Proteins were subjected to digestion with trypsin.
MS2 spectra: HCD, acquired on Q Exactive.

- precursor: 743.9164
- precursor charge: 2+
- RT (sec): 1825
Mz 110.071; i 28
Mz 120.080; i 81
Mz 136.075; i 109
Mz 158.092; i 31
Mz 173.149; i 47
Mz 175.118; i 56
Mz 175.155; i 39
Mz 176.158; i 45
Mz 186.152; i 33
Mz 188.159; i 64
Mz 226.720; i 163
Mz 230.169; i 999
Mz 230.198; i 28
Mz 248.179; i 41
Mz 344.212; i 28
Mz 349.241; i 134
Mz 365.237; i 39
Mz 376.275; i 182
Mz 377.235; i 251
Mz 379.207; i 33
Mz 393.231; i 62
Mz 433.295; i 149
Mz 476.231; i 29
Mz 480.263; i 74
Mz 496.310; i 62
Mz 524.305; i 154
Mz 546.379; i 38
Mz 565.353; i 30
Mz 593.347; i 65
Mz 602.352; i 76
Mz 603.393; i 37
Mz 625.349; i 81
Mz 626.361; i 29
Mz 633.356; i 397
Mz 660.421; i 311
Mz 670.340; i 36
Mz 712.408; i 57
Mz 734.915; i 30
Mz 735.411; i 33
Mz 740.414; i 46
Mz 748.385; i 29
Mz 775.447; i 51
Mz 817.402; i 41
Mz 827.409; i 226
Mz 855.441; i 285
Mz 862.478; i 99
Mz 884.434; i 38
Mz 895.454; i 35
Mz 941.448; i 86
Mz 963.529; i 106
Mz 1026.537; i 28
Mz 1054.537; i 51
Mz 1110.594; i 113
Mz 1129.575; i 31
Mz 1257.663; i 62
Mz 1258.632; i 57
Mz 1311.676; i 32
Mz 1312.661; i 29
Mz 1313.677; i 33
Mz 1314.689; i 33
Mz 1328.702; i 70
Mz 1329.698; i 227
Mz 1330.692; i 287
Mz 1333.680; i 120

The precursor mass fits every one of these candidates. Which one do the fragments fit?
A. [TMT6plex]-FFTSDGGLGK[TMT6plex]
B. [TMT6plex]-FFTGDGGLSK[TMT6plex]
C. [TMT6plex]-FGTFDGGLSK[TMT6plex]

A, namely [TMT6plex]-FFTSDGGLGK[TMT6plex]. Matches (b and y ions) = 16 for A, 7 for B and 3 for C.

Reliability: high
Ion assignments: 120.080 (imm(F)) | 230.169 (whole tag) | 349.241 (a1) | 376.275 (y1) | 377.235 (b1) | 433.295 (y2) | 496.310 (a2) | 524.305 (b2) | 546.379 (y3) | 603.393 (y4) | 625.349 (b3) | 626.361 (b3 isotope) | 660.421 (y5) | 734.915 (prec-H2O^2+) | 735.411 (prec-H2O^2+ isotope) | 775.447 (y6) | 827.409 (b5) | 862.478 (y7) | 884.434 (b6) | 941.448 (b7) | 963.529 (y8) | 1026.537 (a8) | 1054.537 (b8) | 1110.594 (y9)